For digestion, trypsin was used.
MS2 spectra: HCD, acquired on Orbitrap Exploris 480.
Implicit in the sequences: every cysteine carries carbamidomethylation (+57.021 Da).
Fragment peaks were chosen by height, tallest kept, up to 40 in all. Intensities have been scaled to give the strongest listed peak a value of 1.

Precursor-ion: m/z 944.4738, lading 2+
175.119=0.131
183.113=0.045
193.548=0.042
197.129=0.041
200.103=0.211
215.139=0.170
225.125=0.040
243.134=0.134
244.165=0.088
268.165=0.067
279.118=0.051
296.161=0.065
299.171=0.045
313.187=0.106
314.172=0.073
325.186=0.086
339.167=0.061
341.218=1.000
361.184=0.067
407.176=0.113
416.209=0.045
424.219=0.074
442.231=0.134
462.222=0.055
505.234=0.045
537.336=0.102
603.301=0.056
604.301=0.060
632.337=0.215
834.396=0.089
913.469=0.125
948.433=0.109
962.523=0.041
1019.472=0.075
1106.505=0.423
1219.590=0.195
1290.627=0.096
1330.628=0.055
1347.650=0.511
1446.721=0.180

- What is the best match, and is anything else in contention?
  EIAQVGAISANSDASIGER
Reliability: near certain, 99%
Other contenders: none in contention

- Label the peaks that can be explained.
  175.12 y1+
200.10 internal AQ
215.14 a2+
225.13 b2-H2O+
243.13 b2+
296.16 b3-H2O+
299.17 internal AQV
313.19 internal IAQ
314.17 b3+
341.22 internal VGAI
361.18 y3+
424.22 b4-H2O+
442.23 b4+
632.34 y6+
834.40 y8+
948.43 y9+
1019.47 y10+
1106.51 y11+
1219.59 y12+
1290.63 y13+
1330.63 y14-NH3+
1347.65 y14+
1446.72 y15+